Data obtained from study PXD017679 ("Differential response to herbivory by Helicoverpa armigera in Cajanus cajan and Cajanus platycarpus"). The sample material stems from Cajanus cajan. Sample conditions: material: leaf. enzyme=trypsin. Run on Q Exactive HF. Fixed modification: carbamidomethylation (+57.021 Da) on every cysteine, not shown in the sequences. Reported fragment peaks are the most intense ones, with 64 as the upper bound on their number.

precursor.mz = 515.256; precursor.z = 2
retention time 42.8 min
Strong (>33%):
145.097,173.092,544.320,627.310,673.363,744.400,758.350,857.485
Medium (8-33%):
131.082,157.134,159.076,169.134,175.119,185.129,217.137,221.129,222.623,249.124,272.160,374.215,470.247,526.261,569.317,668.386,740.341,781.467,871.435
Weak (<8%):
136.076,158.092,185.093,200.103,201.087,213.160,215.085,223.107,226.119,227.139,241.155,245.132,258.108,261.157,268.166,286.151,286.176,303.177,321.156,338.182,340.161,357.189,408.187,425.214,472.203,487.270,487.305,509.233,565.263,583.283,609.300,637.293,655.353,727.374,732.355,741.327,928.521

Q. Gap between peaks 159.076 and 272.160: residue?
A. Gap of 113.084 observed, consistent with residue mass 113.084 for leucine or isoleucine (L/I).

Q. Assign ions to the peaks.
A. {"y1": 175.119, "y2": 338.182, "y3": 425.214, "y4": 526.261, "y5": 627.310, "y6": 758.350, "y7": 871.435, "b2": 159.076, "b3": 272.160, "y1-NH3": 158.092, "y2-NH3": 321.156, "y3-NH3": 408.187, "y4-NH3": 509.233, "y5-H2O": 609.300, "y6-H2O": 740.341, "y6-NH3": 741.327, "a2": 131.082, "Y immonium": 136.076}

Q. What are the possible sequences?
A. SALMTTSYR (very high)